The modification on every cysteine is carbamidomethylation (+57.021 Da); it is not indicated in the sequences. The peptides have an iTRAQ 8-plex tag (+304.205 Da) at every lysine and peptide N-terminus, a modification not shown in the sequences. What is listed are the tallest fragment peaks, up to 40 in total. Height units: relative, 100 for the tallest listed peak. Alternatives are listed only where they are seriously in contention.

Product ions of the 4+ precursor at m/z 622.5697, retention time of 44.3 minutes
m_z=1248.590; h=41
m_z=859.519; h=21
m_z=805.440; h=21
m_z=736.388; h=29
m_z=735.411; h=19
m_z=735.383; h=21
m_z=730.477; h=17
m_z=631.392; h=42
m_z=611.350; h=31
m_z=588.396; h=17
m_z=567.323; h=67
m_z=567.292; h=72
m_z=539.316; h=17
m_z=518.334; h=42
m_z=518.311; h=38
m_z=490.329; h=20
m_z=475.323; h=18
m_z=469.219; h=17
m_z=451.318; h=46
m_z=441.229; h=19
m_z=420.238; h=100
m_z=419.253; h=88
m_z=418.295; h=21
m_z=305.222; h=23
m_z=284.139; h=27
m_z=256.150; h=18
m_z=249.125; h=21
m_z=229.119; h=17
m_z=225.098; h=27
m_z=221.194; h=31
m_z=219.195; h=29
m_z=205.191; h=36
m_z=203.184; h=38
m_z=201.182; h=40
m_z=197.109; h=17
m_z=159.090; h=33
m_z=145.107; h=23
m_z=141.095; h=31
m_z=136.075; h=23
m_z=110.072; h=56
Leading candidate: DFPAVPFSHWDFNDGK (about even)
Precursor neutral mass: 2486.250 Da
What each peak is:
* 451.318 = y1
* 420.238 = b1
* 735.411 = b4
* 490.329 = y2-H2O
* 539.316 = a2
* 469.219 = internal PFSH
* 110.072 = imm H
* 159.090 = imm W

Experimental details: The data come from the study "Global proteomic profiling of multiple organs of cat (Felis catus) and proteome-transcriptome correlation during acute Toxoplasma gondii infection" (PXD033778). The origin of the sample is Felis catus. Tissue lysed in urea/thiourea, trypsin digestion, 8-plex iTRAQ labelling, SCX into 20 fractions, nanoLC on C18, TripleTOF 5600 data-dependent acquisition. Recorded for this sample: time: 7 days post-infection. Proteins were cut into peptides with trypsin. The data come from TripleTOF 5600.